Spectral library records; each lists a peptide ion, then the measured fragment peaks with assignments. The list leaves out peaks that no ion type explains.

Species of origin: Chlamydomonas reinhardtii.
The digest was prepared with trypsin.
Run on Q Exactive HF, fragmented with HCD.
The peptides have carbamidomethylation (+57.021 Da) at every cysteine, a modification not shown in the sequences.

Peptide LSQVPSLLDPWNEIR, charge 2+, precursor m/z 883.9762
[157.10,4] [internal PS-CO]
[158.09,4] [y1-NH3]
[167.08,9] [internal PS-H2O]
[169.13,14] [internal VP-CO]
[173.13,4] [a2]
[175.12,29] [y1]
[183.11,13] [b2-H2O]
[185.09,10] [internal PS]
[197.13,5] [internal VP]
[198.09,3] [internal SQ-H2O]
[200.14,7] [internal QV-CO]
[201.12,5] [b2]
[216.10,16] [internal SQ]
[227.18,4] [internal LL]
[228.14,4] [internal QV]
[280.17,6] [internal PSL-H2O]
[284.14,3] [internal PW]
[288.20,9] [y2]
[298.18,7] [internal PSL]
[311.17,19] [b3-H2O]
[315.17,3] [internal SQV]
[325.19,4] [internal QVP]
[329.18,11] [b3]
[398.18,4] [internal PWN]
[526.29,3] [internal PSLLD]
[527.23,8] [internal PWNE]
[797.40,6] [y6-NH3]
[814.42,100] [y6]
[1242.66,3] [y10]
[1339.70,22] [y11]
Probability: 99%

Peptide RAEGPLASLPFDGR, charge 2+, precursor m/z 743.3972
[112.09,16] [imm R-NH3]
[120.08,6] [imm F]
[155.08,9] [internal GP]
[157.11,8] [y1-H2O]
[158.09,17] [y1-NH3]
[175.12,20] [y1]
[211.12,9] [b2-NH3]
[215.11,9] [y2-NH3]
[217.13,10] [internal PF-CO]
[228.15,5] [b2]
[232.14,100] [y2]
[245.13,4] [internal PF]
[258.11,9] [internal AEG]
[329.19,8] [a3]
[340.16,5] [b3-NH3]
[357.19,11] [b3]
[360.16,9] [internal PFD]
[574.26,7] [y5-NH3]
[591.29,5] [y5]
[624.35,4] [b6]
[734.88,7] [precursor-NH3++]
[735.38,7] [precursor-NH3++ M+1]
[764.40,5] [b8-H2O]
[765.39,7] [b8-NH3]
[782.42,11] [b8]
[791.40,7] [y7]
[862.44,4] [y8]
[867.50,17] [a9]
[895.50,6] [b9]
[1129.59,8] [y11]
[1254.65,16] [b12]
Probability: 99%

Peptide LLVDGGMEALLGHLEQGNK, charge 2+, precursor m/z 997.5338
[147.11,29] [y1]
[199.18,100] [a2]
[227.18,71] [b2]
[230.08,23] [internal DGG]
[308.17,18] [internal LGH]
[318.18,13] [y3]
[557.27,12] [y5-H2O]
[575.28,16] [y5]
[688.36,12] [y6]
[825.42,21] [y7]
[882.44,33] [y8]
[995.54,20] [y9]
[1108.60,13] [y10]
[1179.65,19] [y11]
[1553.78,19] [y15]
[1668.80,18] [y16]
Probability: 98%

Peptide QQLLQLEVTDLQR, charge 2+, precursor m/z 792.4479
[112.09,22] [imm R-NH3]
[158.09,23] [y1-NH3]
[175.12,100] [y1]
[239.11,38] [b2-H2O]
[240.10,47] [b2-NH3]
[257.12,14] [b2]
[286.15,17] [y2-NH3]
[352.20,19] [b3-H2O]
[353.18,40] [b3-NH3]
[370.21,19] [b3]
[416.26,45] [y3]
[731.41,20] [y6]
[1084.57,17] [y9-NH3]
[1101.59,25] [y9]
Probability: 99%

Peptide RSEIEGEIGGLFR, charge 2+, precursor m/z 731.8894
[112.09,31] [imm R-NH3]
[120.08,77] [imm F]
[157.11,13] [y1-H2O]
[158.09,40] [y1-NH3]
[171.11,8] [internal IG]
[175.12,100] [y1]
[227.11,17] [b2-NH3]
[305.16,19] [y2-NH3]
[328.16,13] [b6-NH3++]
[345.19,11] [a3]
[356.15,13] [b3-NH3]
[373.18,12] [b3]
[549.31,8] [y5]
[662.40,15] [y6]
[723.38,35] [precursor-NH3++]
[773.38,10] [a7]
[784.35,14] [b7-NH3]
[801.37,22] [b7]
[848.46,19] [y8]
[977.51,16] [y9]
[1028.49,18] [b10]
[1090.60,11] [y10]
[1219.61,9] [y11]
[1306.66,17] [y12]
Probability: 99%

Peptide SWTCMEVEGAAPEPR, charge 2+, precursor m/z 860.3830
[133.04,17] [imm C(cam)]
[158.09,10] [y1-NH3]
[159.09,10] [imm W]
[175.12,68] [y1]
[246.13,20] [a2]
[255.15,47] [y2-NH3]
[258.11,15] [internal EGA]
[272.17,100] [y2]
[274.12,53] [b2]
[298.14,19] [internal APE]
[421.12,15] [internal CME]
[697.36,32] [y7]
[826.40,18] [y8]
[925.47,11] [y9]
[1054.53,16] [y10]
[1185.57,15] [y11]
Probability: 99%